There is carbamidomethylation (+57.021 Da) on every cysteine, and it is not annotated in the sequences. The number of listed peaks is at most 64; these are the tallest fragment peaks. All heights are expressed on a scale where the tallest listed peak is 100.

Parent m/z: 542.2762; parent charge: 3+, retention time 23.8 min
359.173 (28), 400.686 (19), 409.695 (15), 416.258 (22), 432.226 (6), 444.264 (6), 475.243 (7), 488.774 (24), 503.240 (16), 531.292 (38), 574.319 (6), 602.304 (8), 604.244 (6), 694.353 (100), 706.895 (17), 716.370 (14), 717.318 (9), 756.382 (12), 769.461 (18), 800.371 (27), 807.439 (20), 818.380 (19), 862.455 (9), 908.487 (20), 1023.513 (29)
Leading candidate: LHDHVDTLYDQIR
Match confidence: 99%
Modified residues: none
Intensity explained: 74%
Bonds covered: 7 of 12
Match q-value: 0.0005
Protein match: COP9 signalosome complex subunit 1 (CSN1, P45432)
Position in protein: 327-339
Species: Arabidopsis thaliana
Measured neutral mass: 1623.807 Da
Assigned peaks:
b6(2+): 359.173
b7-18(2+): 400.686
b7(2+): 409.695
y3: 416.258
a4: 475.243
b4: 503.240
y4: 531.292
b5: 602.304
y5: 694.353
b7-18: 800.371
y6: 807.439
b7: 818.380
y7: 908.487
y8: 1023.513

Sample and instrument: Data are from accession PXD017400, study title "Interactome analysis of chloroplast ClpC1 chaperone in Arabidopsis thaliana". The sample material stems from Arabidopsis thaliana. Recorded for this sample: material: rosette leaf, StrepTactin affinity eluate. The digestion used trypsin. Instrument of acquisition: Q Exactive.